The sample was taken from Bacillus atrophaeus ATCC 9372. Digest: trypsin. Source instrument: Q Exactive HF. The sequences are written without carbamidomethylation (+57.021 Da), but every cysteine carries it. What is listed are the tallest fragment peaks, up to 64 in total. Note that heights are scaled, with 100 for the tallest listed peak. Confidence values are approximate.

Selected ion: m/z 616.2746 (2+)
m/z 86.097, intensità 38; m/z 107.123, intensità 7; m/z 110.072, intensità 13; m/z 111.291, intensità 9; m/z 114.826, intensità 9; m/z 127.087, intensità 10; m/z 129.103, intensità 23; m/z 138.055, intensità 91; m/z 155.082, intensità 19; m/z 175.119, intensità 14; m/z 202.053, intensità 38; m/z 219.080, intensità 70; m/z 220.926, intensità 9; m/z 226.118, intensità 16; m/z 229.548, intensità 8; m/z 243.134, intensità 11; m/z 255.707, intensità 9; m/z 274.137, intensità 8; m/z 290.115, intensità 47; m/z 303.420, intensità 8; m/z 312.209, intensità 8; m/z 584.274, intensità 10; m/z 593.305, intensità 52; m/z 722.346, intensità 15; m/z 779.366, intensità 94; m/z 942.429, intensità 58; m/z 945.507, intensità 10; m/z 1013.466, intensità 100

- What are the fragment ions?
  175.119 is y_1 | 593.305 is y_5 | 722.346 is y_6 | 779.366 is y_7 | 942.429 is y_8 | 1013.466 is y_9 | 219.080 is b_2 | 290.115 is b_3 | 155.082 is b_2-CH4SO | 226.118 is b_3-CH4SO | 584.274 is precursor-CH4SO(2+)

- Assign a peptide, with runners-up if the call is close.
  AM(ox)AYGEGPTYR
P(correct): 99%
Lower-ranked matches: none in contention

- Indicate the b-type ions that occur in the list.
  b2 and b3.

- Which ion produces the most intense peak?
  m/z 1013.466 corresponds to y_9, i.e. the last 9 residues (AYGEGPTYR), charge 1+.